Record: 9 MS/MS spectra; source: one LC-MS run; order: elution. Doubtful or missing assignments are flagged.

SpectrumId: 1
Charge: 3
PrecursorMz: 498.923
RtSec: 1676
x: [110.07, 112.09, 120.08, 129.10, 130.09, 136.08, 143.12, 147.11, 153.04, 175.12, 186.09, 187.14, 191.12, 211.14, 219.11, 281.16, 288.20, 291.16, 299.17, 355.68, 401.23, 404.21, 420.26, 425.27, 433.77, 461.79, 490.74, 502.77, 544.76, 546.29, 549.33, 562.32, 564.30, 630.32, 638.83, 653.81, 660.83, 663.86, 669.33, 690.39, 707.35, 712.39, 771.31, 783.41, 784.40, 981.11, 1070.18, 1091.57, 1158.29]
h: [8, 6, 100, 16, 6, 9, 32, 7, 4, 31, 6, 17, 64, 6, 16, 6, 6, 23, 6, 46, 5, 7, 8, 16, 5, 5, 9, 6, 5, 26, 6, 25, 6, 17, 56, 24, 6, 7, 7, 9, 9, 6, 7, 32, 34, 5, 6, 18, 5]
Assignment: AFGQSSNLQHHLR
Certainty: 0.99
PTMs: none
Peak annotations: 110.07 immonium H, 112.09 immonium R-NH3, 120.08 immonium F, 175.12 y1, 186.09 internal GQ, 191.12 a2, 219.11 b2, 288.20 y2, 425.27 y3, 502.77 y8(2+), 546.29 y9(2+), 562.32 y4, 630.32 y11-NH3(2+), 638.83 y11(2+), 660.83 b12(2+), 690.39 y5, 1091.57 y9

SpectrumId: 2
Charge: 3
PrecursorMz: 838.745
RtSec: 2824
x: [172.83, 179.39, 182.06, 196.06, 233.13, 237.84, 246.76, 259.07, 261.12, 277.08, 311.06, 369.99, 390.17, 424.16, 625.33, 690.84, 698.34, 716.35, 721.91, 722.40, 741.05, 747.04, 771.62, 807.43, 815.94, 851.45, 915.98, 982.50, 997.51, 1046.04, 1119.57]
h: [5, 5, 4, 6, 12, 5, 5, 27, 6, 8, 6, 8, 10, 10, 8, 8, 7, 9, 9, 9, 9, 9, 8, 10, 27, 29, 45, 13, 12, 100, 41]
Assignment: EM[Oxidation]FPYEASTPTGISASC[Carbamidomethyl]RRPIK
Certainty: 0.90
PTMs: oxidation on M2 and carbamidomethylation on C17
Peak annotations: 233.13 internal PY-CO, 259.07 b2-H2O, 261.12 internal PY, 277.08 b2, 390.17 internal PYE, 424.16 b3, 807.43 y15-NH3(2+), 815.94 y15(2+), 851.45 y16(2+), 915.98 y17(2+), 997.51 y18(2+), 1046.04 y19(2+), 1119.57 y20(2+)

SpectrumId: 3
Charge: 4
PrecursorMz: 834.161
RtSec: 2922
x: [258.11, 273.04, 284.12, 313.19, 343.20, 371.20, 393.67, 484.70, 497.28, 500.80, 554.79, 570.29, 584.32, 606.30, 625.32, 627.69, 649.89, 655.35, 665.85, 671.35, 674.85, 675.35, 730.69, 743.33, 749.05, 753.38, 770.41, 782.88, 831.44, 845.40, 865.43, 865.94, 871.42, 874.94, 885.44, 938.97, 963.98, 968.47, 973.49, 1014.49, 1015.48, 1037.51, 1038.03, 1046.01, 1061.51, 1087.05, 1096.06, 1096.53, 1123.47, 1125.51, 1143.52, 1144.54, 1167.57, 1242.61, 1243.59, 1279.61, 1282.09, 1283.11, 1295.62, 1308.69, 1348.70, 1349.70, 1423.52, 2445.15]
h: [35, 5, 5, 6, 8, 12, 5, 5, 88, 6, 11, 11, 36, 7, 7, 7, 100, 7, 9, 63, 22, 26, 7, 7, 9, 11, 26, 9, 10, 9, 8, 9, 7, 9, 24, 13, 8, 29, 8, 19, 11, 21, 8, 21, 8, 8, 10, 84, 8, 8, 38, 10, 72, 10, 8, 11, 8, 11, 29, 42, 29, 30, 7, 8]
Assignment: EPGRPTPTYHLVPNTSQSQVEEDVSSPPQR via the M+1 peak
Certainty: 0.90
PTMs: none
Peak annotations: 284.12 b3, 497.28 y4, 584.32 y5, 625.32 b11(2+), 665.85 b12-H2O(2+), 671.35 y6, 674.85 b12(2+), 675.35 b12(2+)+i, 730.69 b20(3+), 753.38 y7-NH3, 770.41 y7, 865.43 b16-H2O(2+), 865.94 b16-NH3(2+), 885.44 y8, 973.49 b18-NH3(2+), 1014.49 y9, 1037.51 b19-NH3(2+), 1046.01 b19(2+), 1087.05 b20-NH3(2+), 1125.51 y10-H2O, 1143.52 y10, 1167.57 y21(2+), 1242.61 y11, 1282.09 b23(2+), 1348.70 b12, 1349.70 b12+i

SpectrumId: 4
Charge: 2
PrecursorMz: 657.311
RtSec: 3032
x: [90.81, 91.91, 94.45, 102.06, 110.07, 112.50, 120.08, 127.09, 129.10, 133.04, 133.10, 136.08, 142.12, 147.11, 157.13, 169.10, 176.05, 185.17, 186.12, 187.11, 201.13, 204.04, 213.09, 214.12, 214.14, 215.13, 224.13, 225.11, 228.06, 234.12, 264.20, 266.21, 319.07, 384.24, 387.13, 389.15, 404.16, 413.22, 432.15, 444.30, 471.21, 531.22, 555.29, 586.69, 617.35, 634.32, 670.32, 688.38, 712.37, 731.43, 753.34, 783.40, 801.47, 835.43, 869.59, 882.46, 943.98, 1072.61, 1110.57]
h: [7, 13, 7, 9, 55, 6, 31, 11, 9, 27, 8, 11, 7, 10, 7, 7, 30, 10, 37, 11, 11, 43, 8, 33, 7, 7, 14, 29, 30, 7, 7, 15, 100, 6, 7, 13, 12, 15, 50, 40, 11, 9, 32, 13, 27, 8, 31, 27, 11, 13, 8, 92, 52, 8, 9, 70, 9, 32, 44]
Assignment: [Carbamyl]-C[Carbamidomethyl]DLVLDAAHEK
Certainty: 0.99
PTMs: carbamylation on the N-terminus and carbamidomethylation on C1
Peak annotations: 102.06 immonium E, 110.07 immonium H, 129.10 y1-H2O, 133.04 immonium C(cam), 147.11 y1, 176.05 a1, 204.04 b1, 319.07 b2, 404.16 a3, 413.22 y3, 432.15 b3, 531.22 b4, 555.29 y5, 670.32 y6, 783.40 y7, 882.46 y8, 1110.57 y10

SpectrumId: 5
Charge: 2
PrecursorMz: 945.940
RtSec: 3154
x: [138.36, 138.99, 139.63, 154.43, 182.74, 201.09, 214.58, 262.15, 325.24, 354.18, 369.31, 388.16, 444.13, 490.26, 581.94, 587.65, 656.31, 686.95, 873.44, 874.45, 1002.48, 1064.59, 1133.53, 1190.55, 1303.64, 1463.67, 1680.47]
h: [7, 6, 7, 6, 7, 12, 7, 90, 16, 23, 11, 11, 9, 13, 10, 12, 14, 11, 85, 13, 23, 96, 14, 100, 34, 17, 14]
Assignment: AELNC[Carbamidomethyl]LGMEPVQTAN[Deamidated]SR
Certainty: 0.95
PTMs: carbamidomethylation on C5 and deamidation on N15
Peak annotations: 201.09 b2, 262.15 y2, 873.44 y8, 1002.48 y9, 1133.53 y10, 1190.55 y11, 1303.64 y12, 1463.67 y13

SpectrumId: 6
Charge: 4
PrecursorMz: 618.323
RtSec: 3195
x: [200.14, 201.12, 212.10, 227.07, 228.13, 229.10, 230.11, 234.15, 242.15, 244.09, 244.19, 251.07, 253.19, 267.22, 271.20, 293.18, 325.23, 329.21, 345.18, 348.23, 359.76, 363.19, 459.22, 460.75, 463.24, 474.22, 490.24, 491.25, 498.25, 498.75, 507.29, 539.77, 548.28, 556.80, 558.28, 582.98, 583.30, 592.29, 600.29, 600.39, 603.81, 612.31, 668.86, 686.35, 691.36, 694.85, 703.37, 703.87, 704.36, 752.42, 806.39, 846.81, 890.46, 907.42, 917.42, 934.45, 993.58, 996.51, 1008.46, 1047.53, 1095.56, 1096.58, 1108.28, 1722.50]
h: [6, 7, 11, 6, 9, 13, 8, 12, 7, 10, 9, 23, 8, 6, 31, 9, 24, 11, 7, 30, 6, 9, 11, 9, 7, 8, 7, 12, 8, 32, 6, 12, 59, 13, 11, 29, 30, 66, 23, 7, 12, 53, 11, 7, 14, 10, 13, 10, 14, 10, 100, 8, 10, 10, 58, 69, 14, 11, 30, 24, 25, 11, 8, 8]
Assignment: KGNKEPNPMVQLSIQDVTQESK
Certainty: 0.99
PTMs: none
Peak annotations: 200.14 internal VQ-CO, 201.12 internal LS, 212.10 internal PN, 228.13 internal VQ, 229.10 internal PM, 230.11 internal TQ, 234.15 y2, 242.15 internal QL, 244.09 internal QD, 345.18 y3-H2O, 363.19 y3, 474.22 y4-NH3, 490.24 b9-NH3(2+), 491.25 y4, 498.75 b9(2+), 539.77 b10-NH3(2+), 548.28 b10(2+), 592.29 y5, 603.81 b11-NH3(2+), 612.31 b11(2+), 668.86 b12(2+), 691.36 y6, 703.37 b19(3+), 703.87 b13-NH3(2+), 704.36 b13-NH3(2+)+i, 806.39 y7, 890.46 b16(2+), 917.42 y8-NH3, 934.45 y8, 996.51 b9, 1047.53 y9, 1095.56 b10

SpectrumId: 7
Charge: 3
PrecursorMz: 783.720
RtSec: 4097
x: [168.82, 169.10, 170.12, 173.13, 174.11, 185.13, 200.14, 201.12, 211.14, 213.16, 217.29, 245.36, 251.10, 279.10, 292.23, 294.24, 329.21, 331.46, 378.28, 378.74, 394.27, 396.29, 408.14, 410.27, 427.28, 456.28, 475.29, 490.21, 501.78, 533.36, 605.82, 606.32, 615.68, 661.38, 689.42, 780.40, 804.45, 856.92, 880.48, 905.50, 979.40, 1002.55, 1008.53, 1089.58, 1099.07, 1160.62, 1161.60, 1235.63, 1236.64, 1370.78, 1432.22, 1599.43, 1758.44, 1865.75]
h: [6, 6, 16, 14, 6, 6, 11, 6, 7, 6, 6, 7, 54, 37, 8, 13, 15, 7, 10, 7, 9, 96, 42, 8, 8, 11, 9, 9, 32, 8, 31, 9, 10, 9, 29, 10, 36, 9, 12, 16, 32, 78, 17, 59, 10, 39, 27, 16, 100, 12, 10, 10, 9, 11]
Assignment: DYEIESQNPLASPTN[Deamidated]TLLGSAK
Certainty: 0.90
PTMs: deamidation on N15
Peak annotations: 185.13 internal LA, 200.14 y2-H2O, 201.12 y2-NH3, 211.14 internal PL, 251.10 a2, 279.10 b2, 408.14 b3, 475.29 y5, 501.78 y10(2+), 689.42 y7, 804.45 y8, 905.50 y9, 979.40 b8, 1002.55 y10, 1089.58 y11, 1160.62 y12, 1370.78 y14

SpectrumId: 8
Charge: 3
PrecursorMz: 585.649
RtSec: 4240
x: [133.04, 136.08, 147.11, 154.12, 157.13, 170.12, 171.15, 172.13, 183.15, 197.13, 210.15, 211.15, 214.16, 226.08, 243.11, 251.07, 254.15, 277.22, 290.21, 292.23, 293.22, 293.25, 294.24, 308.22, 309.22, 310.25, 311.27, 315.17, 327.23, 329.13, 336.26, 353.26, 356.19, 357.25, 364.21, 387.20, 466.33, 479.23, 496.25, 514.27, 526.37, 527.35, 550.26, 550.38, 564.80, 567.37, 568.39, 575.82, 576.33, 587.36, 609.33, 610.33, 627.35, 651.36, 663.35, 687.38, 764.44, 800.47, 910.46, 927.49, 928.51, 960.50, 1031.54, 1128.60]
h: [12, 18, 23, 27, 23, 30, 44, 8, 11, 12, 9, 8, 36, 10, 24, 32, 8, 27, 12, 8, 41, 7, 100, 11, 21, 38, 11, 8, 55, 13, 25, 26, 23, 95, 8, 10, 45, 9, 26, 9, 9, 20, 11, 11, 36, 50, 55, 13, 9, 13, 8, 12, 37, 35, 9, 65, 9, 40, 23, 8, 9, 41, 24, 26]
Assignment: NQLSALPAC[Carbamidomethyl]LC[Carbamidomethyl]GLPLK
Certainty: 0.99
PTMs: carbamidomethylation on C9 and carbamidomethylation on C11
Peak annotations: 133.04 immonium C(cam), 147.11 y1, 226.08 b2-NH3, 243.11 b2, 329.13 internal PAC[Carbamidomethyl], 356.19 b3, 357.25 y3, 496.25 b5-H2O, 514.27 b5, 527.35 y5, 564.80 y10(2+), 609.33 b6-H2O, 610.33 b6-NH3, 627.35 b6, 687.38 y6, 800.47 y7, 960.50 y8, 1031.54 y9, 1128.60 y10

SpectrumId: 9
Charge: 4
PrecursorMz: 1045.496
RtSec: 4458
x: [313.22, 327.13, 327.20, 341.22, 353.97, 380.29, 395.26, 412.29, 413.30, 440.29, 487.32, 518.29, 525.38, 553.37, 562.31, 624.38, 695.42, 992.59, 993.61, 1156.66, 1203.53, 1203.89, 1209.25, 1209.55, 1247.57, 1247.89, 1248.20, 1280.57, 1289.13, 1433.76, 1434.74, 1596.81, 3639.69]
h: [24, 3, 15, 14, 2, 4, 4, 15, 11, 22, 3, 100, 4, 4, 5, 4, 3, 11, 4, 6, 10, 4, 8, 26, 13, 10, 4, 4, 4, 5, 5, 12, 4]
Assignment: LGGIVLPNDGQC[Carbamidomethyl]HLENNMYTMSHYYDYPSIAHLVQK via the M+1 peak
Certainty: 0.75
Peak annotations: 313.22 a4, 327.13 internal PND, 327.20 internal GGIV, 341.22 b4, 412.29 a5, 440.29 b5, 487.32 y4, 525.38 a6, 553.37 b6, 624.38 y5, 695.42 y6, 992.59 y9, 1433.76 y12, 1596.81 y13

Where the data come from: The sample was obtained from Homo sapiens. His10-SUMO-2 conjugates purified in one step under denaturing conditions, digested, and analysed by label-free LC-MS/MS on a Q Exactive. Digestion enzyme: trypsin. Spectra were acquired by HCD fragmentation.